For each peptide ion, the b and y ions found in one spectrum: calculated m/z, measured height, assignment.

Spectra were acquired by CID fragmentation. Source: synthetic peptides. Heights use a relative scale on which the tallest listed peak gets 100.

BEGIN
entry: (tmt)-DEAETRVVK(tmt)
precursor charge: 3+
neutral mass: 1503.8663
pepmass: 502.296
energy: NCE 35
# M/Z|Intensity|Annotation
345.197|4|b1
376.276|7|y1
416.284|100|y5++
466.238|10|b6++
474.240|8|b2
475.344|11|y2
480.806|6|y6++
515.772|2|b7++
516.324|9|y7++
545.277|6|b3
565.306|2|b8++
574.413|13|y3
580.845|10|y8++
674.319|62|b4
775.367|1|b5
END

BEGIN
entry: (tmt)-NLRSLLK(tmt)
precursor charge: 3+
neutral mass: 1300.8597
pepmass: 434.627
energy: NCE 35
# M/Z|Intensity|Annotation
188.642|3|y1++
245.184|4|y2++
301.726|2|y3++
307.203|68|b3++
344.213|18|b1
345.242|4|y4++
350.719|21|b4++
376.276|100|y1
407.261|15|b5++
423.292|16|y5++
457.297|23|b2
463.803|24|b6++
479.834|9|y6++
489.360|78|y2
602.444|20|y3
689.476|38|y4
700.430|1|b4
813.514|1|b5
926.598|2|b6
END

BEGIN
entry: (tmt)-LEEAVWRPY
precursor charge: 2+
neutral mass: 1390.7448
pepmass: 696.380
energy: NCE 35
# M/Z|Intensity|Annotation
279.134|11|y2
343.254|12|b1
435.235|3|y3
472.297|18|b2
557.316|100|b7++
601.339|24|b3
605.843|7|b8++
621.314|8|y4
672.377|23|b4
720.383|5|y5
771.445|48|b5
791.420|23|y6
920.462|18|y7
957.524|14|b6
1049.505|17|y8
1113.625|2|b7
END

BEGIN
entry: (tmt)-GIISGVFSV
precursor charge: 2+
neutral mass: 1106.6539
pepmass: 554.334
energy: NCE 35
# M/Z|Intensity|Annotation
205.118|28|y2
352.187|47|y3
400.276|3|b2
451.255|5|y4
508.277|5|y5
513.360|18|b3
595.309|12|y6
600.392|5|b4
657.413|3|b5
756.482|100|b6
903.550|78|b7
990.582|5|b8
END

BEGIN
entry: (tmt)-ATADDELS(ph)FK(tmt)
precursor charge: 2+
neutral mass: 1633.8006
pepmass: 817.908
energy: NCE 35
# M/Z|Intensity|Annotation
301.207|7|b1
376.276|54|y1
402.255|12|b2
466.738|2|y5++
473.292|34|b3
523.344|83|y2
524.252|12|y6++
581.765|4|y7++
588.319|100|b4
617.284|5|y8++
667.808|5|y9++
690.343|18|y3
703.346|98|b5
803.427|9|y4
832.389|38|b6
932.469|13|y5
945.473|24|b7
1047.496|33|y6
1112.471|3|b8
1162.523|14|y7
1233.560|4|y8
1259.539|7|b9
1334.608|5|y9
END

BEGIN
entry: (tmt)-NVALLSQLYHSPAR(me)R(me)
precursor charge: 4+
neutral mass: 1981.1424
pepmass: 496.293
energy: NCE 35
# M/Z|Intensity|Annotation
189.135|2|y1
215.648|3|y3++
251.149|1|y6+++
264.174|1|y4++
305.503|2|y7+++
307.690|6|y5++
343.198|2|y8+++
344.213|3|b1
359.251|2|y2
376.220|10|y6++
385.884|4|y9+++
414.895|41|y10+++
430.288|2|y3
443.282|23|b2
452.590|24|y11+++
457.751|60|y7++
490.284|9|y12+++
513.963|4|y13+++
514.319|96|b3
527.341|2|y4
546.986|1|y14+++
578.323|31|y9++
598.679|3|b14+++
614.373|6|y5
621.839|100|y10++
627.403|85|b4
678.381|69|y11++
684.896|3|b10++
728.411|1|b11++
734.923|32|y12++
740.487|16|b5
827.519|2|b6
955.577|2|b7
END

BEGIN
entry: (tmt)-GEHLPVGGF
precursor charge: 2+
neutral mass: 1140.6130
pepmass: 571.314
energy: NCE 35
# M/Z|Intensity|Annotation
280.129|2|y3
333.692|11|b4++
379.198|1|y4
382.219|13|b5++
416.234|3|b2
431.753|35|b6++
460.264|17|b7++
476.250|68|y5
488.774|28|b8++
553.293|22|b3
589.334|8|y6
666.377|100|b4
862.498|2|b6
END

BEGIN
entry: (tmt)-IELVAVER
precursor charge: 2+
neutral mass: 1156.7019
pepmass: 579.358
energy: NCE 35
# M/Z|Intensity|Annotation
175.119|23|y1
287.171|10|y5++
304.162|4|y2
343.254|30|b1
343.713|2|y6++
403.230|4|y3
472.297|57|b2
474.267|19|y4
573.336|16|y5
585.381|27|b3
684.449|63|b4
686.420|49|y6
755.486|100|b5
815.462|74|y7
854.555|62|b6
983.597|87|b7
END

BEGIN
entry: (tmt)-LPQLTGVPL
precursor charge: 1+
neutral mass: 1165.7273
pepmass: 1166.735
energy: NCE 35
# M/Z|Intensity|Annotation
343.254|1|b1
568.366|4|b3
681.450|4|b4
782.497|6|b5
824.488|5|y8
839.519|20|b6
938.587|100|b7
1035.640|1|b8
END

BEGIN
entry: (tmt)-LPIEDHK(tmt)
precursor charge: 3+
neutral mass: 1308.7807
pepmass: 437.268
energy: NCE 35
# M/Z|Intensity|Annotation
188.642|1|y1++
257.171|89|y2++
314.684|58|y3++
343.254|38|b1
376.276|100|y1
379.206|7|y4++
440.307|3|b2
467.763|37|b6++
484.274|27|y6++
513.335|34|y2
553.391|36|b3
628.362|15|y3
682.434|47|b4
757.404|4|y4
797.461|52|b5
END

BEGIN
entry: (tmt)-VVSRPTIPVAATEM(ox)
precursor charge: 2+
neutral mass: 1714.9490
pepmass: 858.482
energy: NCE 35
# M/Z|Intensity|Annotation
295.096|1|y2
329.239|6|b1
396.144|2|y3
428.307|4|b2
467.181|2|y4
491.816|1|b7++
515.339|2|b3
538.218|2|y5
540.342|2|b8++
589.877|8|b9++
625.395|14|b10++
637.286|19|y6
660.914|20|b11++
671.440|10|b4
711.438|31|b12++
734.339|18|y7
768.493|3|b5
775.959|100|b13++
869.541|1|b6
982.625|35|b7
1045.523|3|y10
1178.746|13|b9
1201.625|2|y11
1249.783|10|b10
1288.657|4|y12
1320.820|9|b11
1387.725|8|y13
1421.868|5|b12
1550.910|3|b13
END

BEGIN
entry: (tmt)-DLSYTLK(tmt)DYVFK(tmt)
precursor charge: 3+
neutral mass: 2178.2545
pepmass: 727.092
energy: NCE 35
# M/Z|Intensity|Annotation
345.197|11|b1
376.276|9|y1
458.281|5|b2
523.344|18|y2
545.313|5|b3
622.413|8|y3
629.384|8|y6++
640.387|21|b7++
685.926|6|y7++
697.900|100|b8++
708.377|8|b4
736.450|4|y8++
779.432|21|b9++
785.476|38|y4
809.424|5|b5
817.982|6|y9++
828.966|21|b10++
861.498|14|y10++
900.503|12|y5
902.500|11|b11++
918.040|23|y11++
922.508|3|b6
1257.761|1|y6
END